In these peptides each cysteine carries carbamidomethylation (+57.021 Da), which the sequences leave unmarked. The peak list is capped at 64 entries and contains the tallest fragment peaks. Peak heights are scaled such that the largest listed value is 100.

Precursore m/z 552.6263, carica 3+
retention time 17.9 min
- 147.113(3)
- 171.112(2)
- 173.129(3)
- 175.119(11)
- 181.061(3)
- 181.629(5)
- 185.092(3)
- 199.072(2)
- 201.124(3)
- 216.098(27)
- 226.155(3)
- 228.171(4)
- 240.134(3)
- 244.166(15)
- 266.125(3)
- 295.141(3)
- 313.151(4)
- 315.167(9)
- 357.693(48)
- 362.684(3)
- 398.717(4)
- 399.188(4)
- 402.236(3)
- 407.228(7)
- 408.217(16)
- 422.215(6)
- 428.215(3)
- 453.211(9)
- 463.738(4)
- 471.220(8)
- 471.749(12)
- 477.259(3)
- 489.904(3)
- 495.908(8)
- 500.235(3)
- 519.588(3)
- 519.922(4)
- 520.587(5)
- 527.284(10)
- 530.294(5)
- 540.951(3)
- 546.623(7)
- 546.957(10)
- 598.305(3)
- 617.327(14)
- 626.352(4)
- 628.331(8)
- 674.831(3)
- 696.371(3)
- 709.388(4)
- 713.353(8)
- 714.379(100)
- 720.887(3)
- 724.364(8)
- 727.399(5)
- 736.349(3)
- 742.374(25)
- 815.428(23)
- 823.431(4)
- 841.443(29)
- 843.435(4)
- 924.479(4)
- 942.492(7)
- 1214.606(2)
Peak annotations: {"y1": 147.11, "y2": 244.17, "y4": 402.24, "y5": 530.29, "y6": 617.33, "y7": 714.38, "y7(2+)": 357.69, "y8": 815.43, "y8(2+)": 408.22, "y14(2+)": 720.89, "b2": 216.10, "b3": 315.17, "b7": 742.37, "b8": 841.44, "b9": 942.49, "b9(2+)": 471.75, "y2-18": 226.16, "y7-18": 696.37, "y12-18(2+)": 598.31, "b2-17": 199.07, "b7-18": 724.36, "b7-18(2+)": 362.68, "b8-18": 823.43, "b9-18": 924.48, "prec-18(3+)": 546.62, "VT-28 internal": 173.13, "PS internal": 185.09, "VT internal": 201.12, "VK internal": 228.17, "PSQ-18 internal": 295.14, "PSQ internal": 313.15, "PDSV internal": 399.19, "KPDS internal": 428.22, "PSQSA internal": 471.22, "PDSVT internal": 500.24, "prec-18(3+) M+1": 546.96}
Candidate sequences:
  SQVKPDSVTPSQSAPK, firm
Elemental formula: C70H118N20O26 | Error: +2.7 ppm | Intensity explained: 76% | Backbone bonds with an ion: 10 of 15

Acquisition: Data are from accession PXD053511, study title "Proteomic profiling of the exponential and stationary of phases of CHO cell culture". The sample is from Cricetulus griseus. Sample conditions: strain: CHO-K1GS (non-antibody producing); material: cell pellet; medium: CD FortiCHO with 4 mM L-glutamine; treatment: cycloheximide before harvest; dose: 100 µg/ml for 5 min; time: 96 h (exponential phase). Digestion: trypsin. The mass spectrometer used was Orbitrap Eclipse, with HCD as the fragmentation method.